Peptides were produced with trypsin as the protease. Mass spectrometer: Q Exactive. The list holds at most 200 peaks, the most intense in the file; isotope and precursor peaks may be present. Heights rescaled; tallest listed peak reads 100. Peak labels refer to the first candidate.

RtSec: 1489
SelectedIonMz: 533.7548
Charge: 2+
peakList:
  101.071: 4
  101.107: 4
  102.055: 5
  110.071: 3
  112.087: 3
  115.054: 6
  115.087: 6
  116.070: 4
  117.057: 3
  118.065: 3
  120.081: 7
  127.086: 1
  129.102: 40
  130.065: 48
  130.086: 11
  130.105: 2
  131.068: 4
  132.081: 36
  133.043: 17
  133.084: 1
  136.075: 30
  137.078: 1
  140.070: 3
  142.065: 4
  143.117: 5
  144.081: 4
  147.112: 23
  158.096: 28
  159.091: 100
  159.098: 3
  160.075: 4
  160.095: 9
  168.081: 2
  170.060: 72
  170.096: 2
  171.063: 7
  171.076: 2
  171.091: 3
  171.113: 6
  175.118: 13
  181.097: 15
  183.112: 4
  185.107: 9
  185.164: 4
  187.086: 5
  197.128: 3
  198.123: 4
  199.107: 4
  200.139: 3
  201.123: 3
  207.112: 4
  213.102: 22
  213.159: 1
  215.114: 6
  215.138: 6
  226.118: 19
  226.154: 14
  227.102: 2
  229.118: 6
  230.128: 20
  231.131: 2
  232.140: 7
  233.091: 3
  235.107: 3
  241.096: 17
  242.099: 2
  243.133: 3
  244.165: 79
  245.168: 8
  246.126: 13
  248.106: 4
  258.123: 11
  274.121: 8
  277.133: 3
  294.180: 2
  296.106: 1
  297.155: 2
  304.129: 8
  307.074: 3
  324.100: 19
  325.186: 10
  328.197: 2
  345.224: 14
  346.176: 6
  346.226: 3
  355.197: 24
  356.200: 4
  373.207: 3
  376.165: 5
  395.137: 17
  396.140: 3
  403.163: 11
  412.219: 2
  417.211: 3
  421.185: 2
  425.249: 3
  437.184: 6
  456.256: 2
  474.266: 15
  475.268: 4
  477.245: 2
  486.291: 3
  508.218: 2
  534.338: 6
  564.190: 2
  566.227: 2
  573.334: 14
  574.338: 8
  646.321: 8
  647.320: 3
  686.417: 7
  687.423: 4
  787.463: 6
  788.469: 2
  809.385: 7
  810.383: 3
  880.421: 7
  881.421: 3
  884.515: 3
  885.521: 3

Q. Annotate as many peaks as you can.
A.
- 101.107: Imm-K
- 102.055: Imm-E
- 129.102: y1-H2O
- 130.086: y1-NH3
- 130.105: y1-H2O M+1
- 133.043: Imm-C(cam)
- 136.075: Imm-Y
- 137.078: Imm-Y M+1
- 147.112: y1
- 159.091: Imm-W
- 160.095: Imm-W M+1
- 226.154: y2-H2O
- 230.128: a2
- 231.131: a2 M+1
- 244.165: y2
- 245.168: y2 M+1
- 258.123: b2
- 355.197: y3-H2O
- 356.200: y3-H2O M+1
- 373.207: y3
- 395.137: int. AYC(cam)
- 396.140: int. AYC(cam) M+1
- 403.163: int. C(cam)LE
- 421.185: b3
- 437.184: int. YC(cam)L
- 486.291: y4
- 508.218: int. AYC(cam)L
- 566.227: int. YC(cam)LE
- 646.321: y5
- 647.320: y5 M+1
- 809.385: y6
- 810.383: y6 M+1
- 880.421: y7
- 881.421: y7 M+1

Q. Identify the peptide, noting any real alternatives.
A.
1. WAYC(cam)LEPK: 99%
Probable second peptide in the scan: KAPQVSTPTLVEIGR, charge 3, m/z 532.64; its peaks: y1 175.118, b2 200.139, y2 232.140, y3 345.224, b4 425.249, y4 474.266, y5 573.334, y6 686.417, y7 787.463, y8 884.515